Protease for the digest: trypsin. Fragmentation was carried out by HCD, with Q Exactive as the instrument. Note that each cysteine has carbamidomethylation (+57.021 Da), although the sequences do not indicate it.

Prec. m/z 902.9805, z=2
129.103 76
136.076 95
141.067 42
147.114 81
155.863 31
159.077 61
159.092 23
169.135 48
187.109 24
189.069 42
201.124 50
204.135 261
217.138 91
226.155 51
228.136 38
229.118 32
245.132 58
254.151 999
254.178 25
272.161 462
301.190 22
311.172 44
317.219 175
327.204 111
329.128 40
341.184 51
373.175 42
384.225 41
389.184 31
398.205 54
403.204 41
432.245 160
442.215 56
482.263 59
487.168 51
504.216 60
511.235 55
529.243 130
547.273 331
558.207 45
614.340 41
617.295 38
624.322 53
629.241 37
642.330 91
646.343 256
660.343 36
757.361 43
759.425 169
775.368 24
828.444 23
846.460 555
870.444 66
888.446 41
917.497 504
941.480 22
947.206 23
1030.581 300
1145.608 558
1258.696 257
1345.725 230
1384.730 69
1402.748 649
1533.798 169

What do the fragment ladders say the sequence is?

Precursor: m/z 902.9805; charge: 2+; neutral mass: 1803.946 Da.

Beginning at water plus a proton (19.018), read the y ions from the C-terminus:
y1 147.114: +128.096 = K
y2 204.135: +57.021 = G
y3 317.219: +113.084 = L/I
y4 432.245: +115.026 = D
y5 547.273: +115.028 = D
y6 646.343: +99.070 = V
y7 759.425: +113.082 = L/I
y8 846.460: +87.035 = S
y9 917.497: +71.037 = A
y10 1030.581: +113.084 = L/I
y11 1145.608: +115.027 = D
y13 1345.725: +200.117 = a gap that may be L/I + S, or T + V (this step gives no order)
y14 1402.748: +57.023 = G
y15 1533.798: +131.050 = M
Subtracting the last y ion from MH+: 271.16 = a gap that this step does not resolve

b ladder (N-terminus first), start = proton (1.007):
b2 159.077: +158.070 = a gap that may be A + S, or G + T (this step gives no order)
b3 272.161: +113.084 = L/I
b4 403.204: +131.043 = M
b 660.343: +257.139 = a gap that may be E + K, or R + T (this step gives no order)
b 775.368: +115.025 = D
b 888.446: +113.078 = L/I

What the steps support is (158.070 Da)LMG(200.117 Da)DLASLVDDLGK; they leave the rest open. L is written for L/I.

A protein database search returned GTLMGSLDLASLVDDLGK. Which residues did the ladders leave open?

158.070 Da is GT, whose residues add up to 158.069.
200.117 Da is SL, whose residues add up to 200.116.
Its calculated mass is 1803.929 Da, and the precursor gives 1803.946.

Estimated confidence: 0.99
Assignments:
m/z 254.151: b3-H2O+
m/z 1402.748: y14+
m/z 1145.608: y11+
m/z 846.460: y8+
m/z 917.497: y9+
m/z 272.161: b3+
m/z 547.273: y5+
m/z 1030.581: y10+
m/z 204.135: y2+
m/z 646.343: y6+
m/z 1345.725: y13+
m/z 317.219: y3+
m/z 1533.798: y15+
m/z 759.425: y7+
m/z 432.245: y4+
m/z 529.243: b6-H2O+
m/z 642.330: b7-H2O+
m/z 217.138: int(LM-CO)
m/z 147.114: y1+
m/z 129.103: y1-H2O+
m/z 1384.730: y14-H2O+
m/z 870.444: b9-H2O+
m/z 159.077: b2+
m/z 245.132: int(LM)
m/z 442.215: b5-H2O+
m/z 201.124: int(SL)
m/z 757.361: b8-H2O+
m/z 189.069: int(MG)
m/z 373.175: int(GSLD)
m/z 141.067: b2-H2O+
m/z 888.446: b9+
m/z 403.204: b4+
m/z 660.343: b7+
m/z 229.118: int(LD)
m/z 389.184: int(LMGS)
m/z 187.109: y2-NH3+
m/z 775.368: b8+
m/z 828.444: y8-H2O+
m/z 941.480: b10-H2O+